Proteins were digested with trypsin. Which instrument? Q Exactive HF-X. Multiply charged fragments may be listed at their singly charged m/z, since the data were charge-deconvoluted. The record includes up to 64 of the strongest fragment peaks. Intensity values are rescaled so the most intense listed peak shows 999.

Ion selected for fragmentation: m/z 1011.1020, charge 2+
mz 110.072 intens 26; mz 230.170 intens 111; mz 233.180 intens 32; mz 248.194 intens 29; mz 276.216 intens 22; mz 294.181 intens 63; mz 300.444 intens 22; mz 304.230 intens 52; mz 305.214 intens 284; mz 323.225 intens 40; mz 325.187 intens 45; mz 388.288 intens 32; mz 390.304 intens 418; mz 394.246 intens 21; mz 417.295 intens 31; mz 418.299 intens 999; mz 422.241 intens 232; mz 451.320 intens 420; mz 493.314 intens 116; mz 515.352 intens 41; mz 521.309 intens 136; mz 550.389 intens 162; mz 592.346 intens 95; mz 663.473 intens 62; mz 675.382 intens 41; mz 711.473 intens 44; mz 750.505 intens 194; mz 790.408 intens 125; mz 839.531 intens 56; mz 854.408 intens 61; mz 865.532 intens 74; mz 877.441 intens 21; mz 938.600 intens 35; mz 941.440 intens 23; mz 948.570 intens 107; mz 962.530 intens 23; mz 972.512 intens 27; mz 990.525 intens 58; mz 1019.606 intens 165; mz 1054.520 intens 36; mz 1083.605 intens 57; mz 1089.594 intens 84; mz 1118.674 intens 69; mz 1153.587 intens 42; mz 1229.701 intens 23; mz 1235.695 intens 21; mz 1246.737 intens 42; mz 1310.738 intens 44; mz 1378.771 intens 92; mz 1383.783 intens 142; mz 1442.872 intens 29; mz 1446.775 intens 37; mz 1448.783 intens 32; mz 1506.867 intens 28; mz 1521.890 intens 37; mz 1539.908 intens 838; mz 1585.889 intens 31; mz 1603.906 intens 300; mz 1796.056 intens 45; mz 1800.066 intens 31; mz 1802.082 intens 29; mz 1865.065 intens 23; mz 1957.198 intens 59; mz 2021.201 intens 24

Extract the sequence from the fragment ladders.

For precursor m/z 1011.1020 and charge 2+: neutral mass 2020.189 Da.

y ladder (C-terminus first), start = water + proton (19.018):
y1 451.320: +432.302 = K(+304.21)
y2 550.389: +99.069 = V
y3 663.473: +113.084 = L/I
y4 750.505: +87.032 = S
y5 865.532: +115.027 = D
y7 1083.605: +218.073 = a gap that could be A + M(+15.99), or M + S
y9 1310.738: +227.133 = a gap that could be A + R, or L/I + N, or Q + V
y(n) 1603.906: +293.168 = a gap that could be H + R
Subtracting the last y ion from MH+: 417.29 = L/I with the terminal +304.21

With a proton (1.007) as the starting point, the b ladder from the N-terminus reads:
b1 418.299: +417.292 = L/I with the terminal +304.21
b2 515.352: +97.053 = P
b4 711.473: +196.121 = a gap that could be P + V
b5 839.531: +128.058 = Q
b6 938.600: +99.069 = V

What the steps support is (tmtpro)-LP[gap 196.121]QV[gap 218.073]DSLVK(tmtpro); they leave the rest open. Each L may be isoleucine.

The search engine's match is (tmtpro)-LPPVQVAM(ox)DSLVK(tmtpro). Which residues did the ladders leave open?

PV accounts for the 196.121 gap (calc. 196.121).
AM(ox) accounts for the 218.073 gap (calc. 218.073).
Whole peptide: calculated 2020.189 Da, measured 2020.189.

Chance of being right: 99%
Annotation: int. PPV 294.181 | whole tag 305.214 | int. PVQ 325.187 | a1 390.304 | b1 418.299 | int. PPVQ 422.241 | y1 451.320 | b2 515.352 | int. PPVQV 521.309 | y2 550.389 | int. PPVQVA 592.346 | y3 663.473 | b4 711.473 | y4 750.505 | b5 839.531 | y5 865.532 | b6 938.600 | y6-CH4SO 948.570 | y7-CH4SO 1019.606 | y7 1083.605 | y8-CH4SO 1118.674 | y9-CH4SO 1246.737 | y9 1310.738 | y12-CH4SO 1539.908 | y12-H2O 1585.889 | y12 1603.906 | parent 2021.201